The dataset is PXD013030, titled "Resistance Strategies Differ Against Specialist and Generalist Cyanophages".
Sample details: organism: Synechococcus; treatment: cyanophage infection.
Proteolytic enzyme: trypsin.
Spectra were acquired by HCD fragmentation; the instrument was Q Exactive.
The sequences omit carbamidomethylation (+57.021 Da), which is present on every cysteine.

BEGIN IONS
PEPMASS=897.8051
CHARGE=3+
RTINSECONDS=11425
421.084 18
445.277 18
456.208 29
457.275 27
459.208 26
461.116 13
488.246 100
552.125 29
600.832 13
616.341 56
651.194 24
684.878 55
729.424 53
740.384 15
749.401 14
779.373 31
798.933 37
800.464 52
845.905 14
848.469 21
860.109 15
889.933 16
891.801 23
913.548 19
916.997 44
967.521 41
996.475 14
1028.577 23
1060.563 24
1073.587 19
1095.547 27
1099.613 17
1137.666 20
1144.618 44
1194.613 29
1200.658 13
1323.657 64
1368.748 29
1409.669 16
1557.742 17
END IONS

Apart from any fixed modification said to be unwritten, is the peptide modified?
None to report.

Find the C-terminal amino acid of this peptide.
E, glutamate.

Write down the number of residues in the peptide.
The peptide has 24 residues.

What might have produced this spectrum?
ITEDLWTHVVEPATADLALKPSRE [almost certain]

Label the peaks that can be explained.
* 488.246 = y4
* 1323.657 = b11
* 616.341 = y5
* 684.878 = y13^2
* 729.424 = y6
* 800.464 = y7
* 916.997 = y17^2
* 967.521 = y18^2
* 798.933 = y15^2
* 1194.613 = b10
* 1368.748 = y13
* 456.208 = PATAD internal
* 1095.547 = b9
* 457.275 = y8^2
* 459.208 = b4
* 1060.563 = y19^2
* 891.801 = p-18^3
* 1028.577 = y9
* 848.469 = y16^2
* 913.548 = y8
* 1099.613 = y10
* 889.933 = b16^2
* 860.109 = y23^3
* 749.401 = y14^2
* 996.475 = b8
* 600.832 = y11^2
* 1200.658 = y11